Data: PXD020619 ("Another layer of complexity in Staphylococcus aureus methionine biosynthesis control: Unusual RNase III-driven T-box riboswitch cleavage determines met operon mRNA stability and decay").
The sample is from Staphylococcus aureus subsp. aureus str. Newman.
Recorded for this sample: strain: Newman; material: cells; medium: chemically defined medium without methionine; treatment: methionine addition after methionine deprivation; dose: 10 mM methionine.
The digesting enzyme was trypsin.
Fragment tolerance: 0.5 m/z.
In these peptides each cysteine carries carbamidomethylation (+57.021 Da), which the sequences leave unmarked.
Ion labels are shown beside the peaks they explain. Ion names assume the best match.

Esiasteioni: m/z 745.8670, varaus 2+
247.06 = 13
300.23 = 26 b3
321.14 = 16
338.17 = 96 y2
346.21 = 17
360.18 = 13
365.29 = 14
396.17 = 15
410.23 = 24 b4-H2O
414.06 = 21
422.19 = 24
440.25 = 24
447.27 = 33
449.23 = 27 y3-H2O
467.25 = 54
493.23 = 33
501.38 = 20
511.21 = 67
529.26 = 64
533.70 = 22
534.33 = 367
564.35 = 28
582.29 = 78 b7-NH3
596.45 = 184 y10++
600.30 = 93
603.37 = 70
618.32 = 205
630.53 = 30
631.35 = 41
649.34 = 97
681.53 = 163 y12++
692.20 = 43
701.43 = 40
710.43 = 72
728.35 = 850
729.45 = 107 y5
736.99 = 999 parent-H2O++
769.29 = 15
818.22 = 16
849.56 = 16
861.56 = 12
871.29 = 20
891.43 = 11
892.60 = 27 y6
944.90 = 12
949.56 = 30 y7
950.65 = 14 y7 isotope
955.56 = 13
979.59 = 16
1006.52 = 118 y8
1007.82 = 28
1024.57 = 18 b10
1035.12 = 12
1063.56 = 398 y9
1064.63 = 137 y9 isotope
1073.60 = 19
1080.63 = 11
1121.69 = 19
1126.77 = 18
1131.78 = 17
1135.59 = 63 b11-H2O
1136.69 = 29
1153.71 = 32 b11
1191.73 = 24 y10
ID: EGLKGGGYYVEYR
Confidence: firm
Runners-up: nothing close
Mods: none; Theoretical neutral mass: 1489.7201 Da; Mass error: -0.5 ppm; Matched intensity: 49%; Precursor neutral mass: 1489.719 Da